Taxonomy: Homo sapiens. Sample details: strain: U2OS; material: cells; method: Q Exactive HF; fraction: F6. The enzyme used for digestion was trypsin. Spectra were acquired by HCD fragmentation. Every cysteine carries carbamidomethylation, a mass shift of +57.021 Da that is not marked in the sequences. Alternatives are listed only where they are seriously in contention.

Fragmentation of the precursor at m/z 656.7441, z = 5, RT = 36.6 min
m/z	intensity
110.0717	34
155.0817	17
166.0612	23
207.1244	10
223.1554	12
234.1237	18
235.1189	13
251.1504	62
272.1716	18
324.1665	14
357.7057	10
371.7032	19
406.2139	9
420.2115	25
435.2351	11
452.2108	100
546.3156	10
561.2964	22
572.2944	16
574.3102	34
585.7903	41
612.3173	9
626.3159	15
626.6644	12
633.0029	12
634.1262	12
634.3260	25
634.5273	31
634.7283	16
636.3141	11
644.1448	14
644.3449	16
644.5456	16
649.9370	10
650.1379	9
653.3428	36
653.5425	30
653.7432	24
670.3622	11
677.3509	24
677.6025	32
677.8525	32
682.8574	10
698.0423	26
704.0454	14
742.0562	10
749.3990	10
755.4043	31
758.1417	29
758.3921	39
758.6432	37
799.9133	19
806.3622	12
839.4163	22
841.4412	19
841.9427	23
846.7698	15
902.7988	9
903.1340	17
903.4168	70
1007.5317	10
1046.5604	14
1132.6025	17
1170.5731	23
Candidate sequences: {"LHSVHPASLDGHLPHPSLITPGLPSM[Oxidation]HYPR": "99%"}
PTMs: oxidation on M26; Elemental formula: C148H227N43O40S; Theoretical neutral mass: 3278.6771 Da; Mass error: +2.1 ppm; Share of listed intensity explained: 72%; Cleavages seen: 16 of 29; Protein's organism: Homo sapiens
Assigned peaks: 110.0717 = imm(H), 155.0817 = internal PG, 207.1244 = internal HP-CO, 223.1554 = a2, 235.1189 = internal HP, 251.1504 = b2, 272.1716 = y2, 324.1665 = internal HSV, 371.7032 = b7++, 406.2139 = b8-H2O++, 420.2115 = y7-CH4SO++, 435.2351 = y3, 452.2108 = y7++, 546.3156 = a5, 561.2964 = y15+++, 572.2944 = y4, 574.3102 = b5, 585.7903 = y10++, 626.3159 = b12++, 634.1262 = y29^5, 634.3260 = y29^5 iso1, 634.5273 = y29^5 iso2, 634.7283 = y29^5 iso3, 636.3141 = y11++, 653.3428 = precursor-NH3^5, 653.5425 = precursor-NH3^5 iso1, 653.7432 = precursor-NH3^5 iso2, 670.3622 = b19+++, 682.8574 = b13++, 704.0454 = b20+++, 749.3990 = y13++, 755.4043 = b22+++, 799.9133 = b15++, 806.3622 = y6, 839.4163 = y7-CH4SO, 841.4412 = y15++, 841.9427 = y15++ iso1, 846.7698 = y23+++, 902.7988 = y25+++, 903.1340 = y25+++ iso1, 903.4168 = y7, 1046.5604 = b20-H2O++, 1132.6025 = b22++, 1170.5731 = y10